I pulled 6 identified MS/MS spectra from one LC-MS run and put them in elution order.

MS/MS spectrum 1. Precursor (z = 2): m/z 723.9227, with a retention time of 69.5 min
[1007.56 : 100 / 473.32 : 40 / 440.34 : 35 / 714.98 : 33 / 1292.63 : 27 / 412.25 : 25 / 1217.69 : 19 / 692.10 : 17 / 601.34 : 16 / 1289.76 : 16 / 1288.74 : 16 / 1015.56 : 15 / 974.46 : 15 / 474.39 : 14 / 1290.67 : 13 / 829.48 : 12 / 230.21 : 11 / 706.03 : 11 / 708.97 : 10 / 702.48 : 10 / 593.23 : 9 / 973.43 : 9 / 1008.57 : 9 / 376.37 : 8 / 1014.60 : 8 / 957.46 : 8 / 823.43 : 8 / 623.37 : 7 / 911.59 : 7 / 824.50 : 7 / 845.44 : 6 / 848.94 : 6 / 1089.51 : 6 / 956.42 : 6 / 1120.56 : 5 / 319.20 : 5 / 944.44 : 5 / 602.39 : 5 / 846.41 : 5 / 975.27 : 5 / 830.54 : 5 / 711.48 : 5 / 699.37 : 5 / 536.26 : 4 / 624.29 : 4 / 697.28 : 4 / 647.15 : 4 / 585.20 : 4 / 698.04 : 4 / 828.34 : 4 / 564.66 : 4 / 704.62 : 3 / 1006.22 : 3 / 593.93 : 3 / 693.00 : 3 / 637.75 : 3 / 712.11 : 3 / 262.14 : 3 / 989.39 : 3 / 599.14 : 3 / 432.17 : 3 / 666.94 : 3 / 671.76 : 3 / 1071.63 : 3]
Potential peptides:
#1 (tmt)-PLPSSLSC(cam)K(tmt) - 0.99
Annotation: 376.37 y1 | 536.26 y2 | 623.37 y3 | 823.43 y5 | 1007.56 y7 | 1120.56 y8 | 440.34 b2 | 711.48 b5 | 911.59 b7 | 1071.63 b8 | 412.25 a2 or y5 2+ | 714.98 precursor-H2O 2+ | 1008.57 y7 isotope

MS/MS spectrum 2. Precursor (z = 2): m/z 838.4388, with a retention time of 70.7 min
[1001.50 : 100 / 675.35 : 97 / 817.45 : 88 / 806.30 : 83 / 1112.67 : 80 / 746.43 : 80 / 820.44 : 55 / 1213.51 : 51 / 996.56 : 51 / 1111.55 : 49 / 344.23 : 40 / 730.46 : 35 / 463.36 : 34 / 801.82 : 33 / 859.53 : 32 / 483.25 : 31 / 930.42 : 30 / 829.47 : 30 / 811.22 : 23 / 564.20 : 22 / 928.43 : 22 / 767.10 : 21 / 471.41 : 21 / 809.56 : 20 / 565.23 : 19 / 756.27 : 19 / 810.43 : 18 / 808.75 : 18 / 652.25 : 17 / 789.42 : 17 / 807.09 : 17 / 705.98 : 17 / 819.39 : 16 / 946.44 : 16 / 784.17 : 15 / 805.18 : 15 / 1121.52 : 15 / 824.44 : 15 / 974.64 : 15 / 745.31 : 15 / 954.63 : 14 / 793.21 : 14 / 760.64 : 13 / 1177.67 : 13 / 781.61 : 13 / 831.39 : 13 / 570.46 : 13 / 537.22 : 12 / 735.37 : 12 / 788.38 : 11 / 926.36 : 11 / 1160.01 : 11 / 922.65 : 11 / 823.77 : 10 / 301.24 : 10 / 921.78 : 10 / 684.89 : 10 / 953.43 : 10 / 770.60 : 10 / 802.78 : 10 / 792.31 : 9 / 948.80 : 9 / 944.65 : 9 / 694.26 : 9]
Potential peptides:
#1 (tmt)-AC(triox)LDHLAPDSK(tmt) - 0.85
Annotation: 463.36 y2 | 675.35 y4 | 746.43 y5 | 859.53 y6 | 996.56 y7 | 1111.55 y8 | 301.24 b1 | 565.23 b3 | 817.45 b5 | 930.42 b6 | 1001.50 b7 | 1213.51 b9 | 537.22 a3 | 652.25 a4 | 789.42 a5 | 829.47 precursor-H2O 2+

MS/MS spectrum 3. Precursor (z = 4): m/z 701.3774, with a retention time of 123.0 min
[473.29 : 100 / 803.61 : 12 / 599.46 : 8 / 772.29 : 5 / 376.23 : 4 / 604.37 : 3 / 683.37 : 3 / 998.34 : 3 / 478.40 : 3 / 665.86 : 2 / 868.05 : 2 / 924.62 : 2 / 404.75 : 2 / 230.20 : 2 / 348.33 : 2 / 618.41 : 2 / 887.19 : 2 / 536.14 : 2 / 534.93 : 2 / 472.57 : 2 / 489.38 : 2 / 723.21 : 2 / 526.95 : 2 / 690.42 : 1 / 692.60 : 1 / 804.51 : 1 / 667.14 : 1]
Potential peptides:
#1 (tmt)-EAHQLFLEPEVLDPESVELK(tmt) plus a sodium ion in place of a proton (+21.982 Da), site not determined - 0.90
Annotation: 376.23 y1 | 803.61 y12 2+ | 868.05 y13 2+ | 998.34 y15 2+ | 404.75 b5 2+ | 599.46 b8 2+

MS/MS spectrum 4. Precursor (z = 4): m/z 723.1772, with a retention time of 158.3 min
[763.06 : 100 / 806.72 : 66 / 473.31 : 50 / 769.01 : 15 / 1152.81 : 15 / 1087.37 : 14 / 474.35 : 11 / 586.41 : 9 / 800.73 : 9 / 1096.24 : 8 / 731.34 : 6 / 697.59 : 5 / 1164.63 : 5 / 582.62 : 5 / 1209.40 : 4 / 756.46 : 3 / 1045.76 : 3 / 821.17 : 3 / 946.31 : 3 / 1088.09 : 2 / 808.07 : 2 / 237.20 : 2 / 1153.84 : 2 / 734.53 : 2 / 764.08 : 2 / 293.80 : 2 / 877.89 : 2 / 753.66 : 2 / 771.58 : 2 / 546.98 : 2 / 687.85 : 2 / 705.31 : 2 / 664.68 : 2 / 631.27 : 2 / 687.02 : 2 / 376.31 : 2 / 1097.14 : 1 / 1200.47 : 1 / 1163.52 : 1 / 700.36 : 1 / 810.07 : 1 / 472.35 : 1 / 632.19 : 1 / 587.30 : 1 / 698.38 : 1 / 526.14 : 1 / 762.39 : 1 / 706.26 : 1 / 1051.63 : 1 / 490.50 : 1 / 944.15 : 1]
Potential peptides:
#1 (tmt)-GVEQLPVVFEDVVLHQATILPK(tmt) - 0.90
Annotation: 473.31 y2 | 237.20 y2 2+ | 586.41 y3 | 293.80 y3 2+ | 800.73 y5 | 756.46 b5 | 821.17 b13 2+ | 877.89 b14 2+ | 946.31 b15 2+ | 1045.76 b17 2+ | 1096.24 b18 2+ | 1152.81 b19 2+ | 1209.40 b20 2+ | 1087.37 b18-H2O 2+ | 474.35 y2 isotope | 587.30 y3 isotope

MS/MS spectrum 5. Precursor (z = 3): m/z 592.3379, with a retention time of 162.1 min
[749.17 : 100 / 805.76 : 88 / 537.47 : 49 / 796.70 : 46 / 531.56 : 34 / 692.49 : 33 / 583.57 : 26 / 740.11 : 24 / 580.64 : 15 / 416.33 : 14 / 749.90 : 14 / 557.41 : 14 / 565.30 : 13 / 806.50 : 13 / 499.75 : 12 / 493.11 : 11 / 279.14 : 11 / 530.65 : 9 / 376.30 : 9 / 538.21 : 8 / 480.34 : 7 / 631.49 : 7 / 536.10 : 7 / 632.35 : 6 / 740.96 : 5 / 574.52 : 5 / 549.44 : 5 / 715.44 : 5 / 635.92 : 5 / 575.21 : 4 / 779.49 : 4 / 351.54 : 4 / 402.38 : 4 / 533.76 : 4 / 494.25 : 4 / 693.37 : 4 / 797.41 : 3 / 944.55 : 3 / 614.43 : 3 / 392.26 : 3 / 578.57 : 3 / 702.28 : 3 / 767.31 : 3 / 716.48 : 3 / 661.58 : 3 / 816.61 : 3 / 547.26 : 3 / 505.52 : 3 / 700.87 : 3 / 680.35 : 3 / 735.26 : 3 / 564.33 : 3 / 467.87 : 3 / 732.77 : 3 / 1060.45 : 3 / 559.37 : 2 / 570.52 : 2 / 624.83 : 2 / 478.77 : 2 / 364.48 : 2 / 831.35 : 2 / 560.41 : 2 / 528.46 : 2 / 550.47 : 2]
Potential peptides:
#1 (tmt)-C(cam)GAIAEQTPILLLF - 0.90
Annotation: 279.14 y2 | 392.26 y3 | 715.44 y6 | 816.61 y7 | 944.55 y8 | 631.49 b4 | 702.28 b5 | 831.35 b6 | 416.33 b6 2+ | 1060.45 b8 | 530.65 b8 2+ | 692.49 b11 2+ | 749.17 b12 2+ | 805.76 b13 2+ | 740.11 b12-H2O 2+ | 796.70 b13-H2O 2+

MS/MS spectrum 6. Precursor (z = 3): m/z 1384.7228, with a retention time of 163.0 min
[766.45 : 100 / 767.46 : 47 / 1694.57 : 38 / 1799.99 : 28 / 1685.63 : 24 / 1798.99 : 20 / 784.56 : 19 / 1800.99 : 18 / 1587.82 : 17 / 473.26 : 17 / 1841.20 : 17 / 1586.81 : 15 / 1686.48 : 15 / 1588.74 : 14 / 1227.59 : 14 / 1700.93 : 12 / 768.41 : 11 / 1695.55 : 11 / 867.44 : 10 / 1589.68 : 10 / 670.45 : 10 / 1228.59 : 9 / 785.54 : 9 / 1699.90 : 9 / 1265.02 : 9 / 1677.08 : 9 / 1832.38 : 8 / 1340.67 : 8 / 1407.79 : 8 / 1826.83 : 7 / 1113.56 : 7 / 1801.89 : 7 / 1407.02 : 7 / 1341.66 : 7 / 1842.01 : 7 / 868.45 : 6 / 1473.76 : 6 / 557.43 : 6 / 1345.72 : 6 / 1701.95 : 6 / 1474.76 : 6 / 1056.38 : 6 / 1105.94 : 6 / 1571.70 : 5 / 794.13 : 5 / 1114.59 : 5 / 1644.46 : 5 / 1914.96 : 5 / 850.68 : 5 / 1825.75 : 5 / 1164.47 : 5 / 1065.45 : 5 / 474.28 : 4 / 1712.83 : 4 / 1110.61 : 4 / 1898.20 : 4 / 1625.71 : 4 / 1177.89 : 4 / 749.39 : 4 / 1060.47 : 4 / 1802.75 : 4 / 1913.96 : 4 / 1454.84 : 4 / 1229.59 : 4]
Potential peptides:
#1 (tmt)-TLILNPDNSFEILVDQSVVNSGNLLNDMTPPVNPSR - 0.90
Annotation: 473.26 y4 | 766.45 y7 | 867.44 y8 | 1113.56 y10 | 1227.59 y11 | 1340.67 y12 | 1825.75 y17 | 670.45 b4 | 1110.61 b8 | 1473.76 b11 | 1586.81 b12 | 1699.90 b13 | 1798.99 b14 | 1913.96 b15 | 1265.02 b21 2+ | 1407.02 b24 2+ | 749.39 y7-NH3 | 784.56 b5 or y14 2+ | 474.28 y4 isotope | 767.46 y7 isotope | 868.45 y8 isotope | 1228.59 y11 isotope | 1341.66 y12 isotope | 1474.76 b11 isotope | 1587.82 b12 isotope | 1799.99 b14 isotope | 1914.96 b15 isotope

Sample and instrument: Organism: Homo sapiens. Conditions of this sample: fraction: 18. Peptides were produced with trypsin as the protease. MS/MS on Orbitrap Fusion Lumos, fragmentation by CID. Fragments were measured at unit resolution, so match them within 0.5 m/z.